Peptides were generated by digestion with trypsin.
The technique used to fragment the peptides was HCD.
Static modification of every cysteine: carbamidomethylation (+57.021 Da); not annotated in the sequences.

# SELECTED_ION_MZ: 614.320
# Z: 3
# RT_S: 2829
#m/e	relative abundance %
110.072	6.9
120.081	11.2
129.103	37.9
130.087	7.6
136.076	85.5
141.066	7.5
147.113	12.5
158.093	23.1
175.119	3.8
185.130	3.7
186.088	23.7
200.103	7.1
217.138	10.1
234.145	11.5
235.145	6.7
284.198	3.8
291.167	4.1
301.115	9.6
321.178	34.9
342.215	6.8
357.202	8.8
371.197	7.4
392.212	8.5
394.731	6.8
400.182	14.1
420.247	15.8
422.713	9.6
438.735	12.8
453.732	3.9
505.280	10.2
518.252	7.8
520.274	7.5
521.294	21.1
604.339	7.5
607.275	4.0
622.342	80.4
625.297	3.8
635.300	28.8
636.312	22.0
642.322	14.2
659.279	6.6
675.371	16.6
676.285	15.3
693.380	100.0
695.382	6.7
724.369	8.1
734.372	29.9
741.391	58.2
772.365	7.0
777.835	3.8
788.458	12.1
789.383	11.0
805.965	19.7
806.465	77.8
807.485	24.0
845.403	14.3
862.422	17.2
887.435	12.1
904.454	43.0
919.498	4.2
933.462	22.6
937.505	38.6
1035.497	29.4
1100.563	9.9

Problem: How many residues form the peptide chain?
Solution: It has 17 residues.

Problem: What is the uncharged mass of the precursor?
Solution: In daltons, 1839.938, from (m/z − 1.00728) × 3.

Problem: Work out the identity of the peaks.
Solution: 129.103 y(1)-H2O; 130.087 y(1)-NH3; 136.076 imm Y; 147.113 y(1); 158.093 a(2); 185.130 internal-LA; 186.088 b(2); 234.145 y(2); 301.115 b(3); 321.178 y(3); 342.215 internal-VKN; 371.197 b(7)^2+; 394.731 y(8)-H2O^2+; 400.182 b(4); 420.247 y(4); 505.280 internal-KNVY; 518.252 b(9)^2+; 521.294 y(5); 622.342 y(6); 625.297 b(6)-NH3; 642.322 b(6); 675.371 y(7)-H2O; 693.380 y(7); 724.369 b(7)-NH3; 741.391 b(7); 788.458 y(8)-H2O; 806.465 y(8); 887.435 b(8)-NH3; 904.454 b(8); 919.498 y(9)-H2O; 937.505 y(9); 1035.497 b(9); 1100.563 y(10)

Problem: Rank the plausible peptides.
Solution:
* NADVKNVYMLATTVSSK, probability 99%

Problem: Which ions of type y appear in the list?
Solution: y1, y2, y3, y4, y5, y6, y7, y8, y9 and y10.

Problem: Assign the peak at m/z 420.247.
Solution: m/z: 420.247 | Ion: y(4) | Description: the last 4 residues (VSSK), charge 1+

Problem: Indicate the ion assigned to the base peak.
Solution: Ion y(7) is the peak at m/z 693.380: the last 7 residues (ATTVSSK), charge 1+.

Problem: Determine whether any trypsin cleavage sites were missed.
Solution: The sequence shows 1: after K5.